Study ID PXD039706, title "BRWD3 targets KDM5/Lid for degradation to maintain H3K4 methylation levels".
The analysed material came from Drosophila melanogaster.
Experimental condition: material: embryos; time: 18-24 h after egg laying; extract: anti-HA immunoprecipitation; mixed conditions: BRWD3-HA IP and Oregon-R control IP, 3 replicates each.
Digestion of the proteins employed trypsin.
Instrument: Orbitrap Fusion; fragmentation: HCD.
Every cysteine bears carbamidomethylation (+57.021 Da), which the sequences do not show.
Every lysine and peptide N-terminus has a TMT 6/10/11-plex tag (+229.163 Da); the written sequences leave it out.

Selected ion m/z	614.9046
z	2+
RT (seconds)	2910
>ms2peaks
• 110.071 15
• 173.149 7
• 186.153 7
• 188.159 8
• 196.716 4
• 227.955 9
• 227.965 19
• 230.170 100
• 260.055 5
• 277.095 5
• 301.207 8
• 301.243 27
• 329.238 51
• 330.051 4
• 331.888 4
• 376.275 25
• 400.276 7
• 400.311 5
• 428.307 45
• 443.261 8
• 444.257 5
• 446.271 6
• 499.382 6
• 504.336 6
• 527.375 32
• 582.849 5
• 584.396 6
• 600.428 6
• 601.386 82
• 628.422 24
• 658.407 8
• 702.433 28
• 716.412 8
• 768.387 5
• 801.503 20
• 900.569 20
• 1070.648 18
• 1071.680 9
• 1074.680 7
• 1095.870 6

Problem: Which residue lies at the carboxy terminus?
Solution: Residue: lysine (K).

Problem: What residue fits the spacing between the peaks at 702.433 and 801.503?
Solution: The step is 99.070; valine (V) has residue mass 99.068 and matches it.

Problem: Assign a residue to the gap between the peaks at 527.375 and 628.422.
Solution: The peaks are 101.047 apart, matching threonine (T) with residue mass 101.048.

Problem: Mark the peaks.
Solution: 376.275 y1 +K; 504.336 y2 +Q; 601.386 y3 +P; 702.433 y4 +T; 801.503 y5 +V; 900.569 y6 +V; 329.238 b1 +V; 428.307 b2 +V; 527.375 b3 +V; 628.422 b4 +T; 301.243 a1; 400.311 a2; 499.382 a3; 600.428 a4; 230.170 cleaved tag

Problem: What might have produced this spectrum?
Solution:
#1 VVVTPQK [confident]

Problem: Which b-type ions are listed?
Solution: b1, b2, b3 and b4.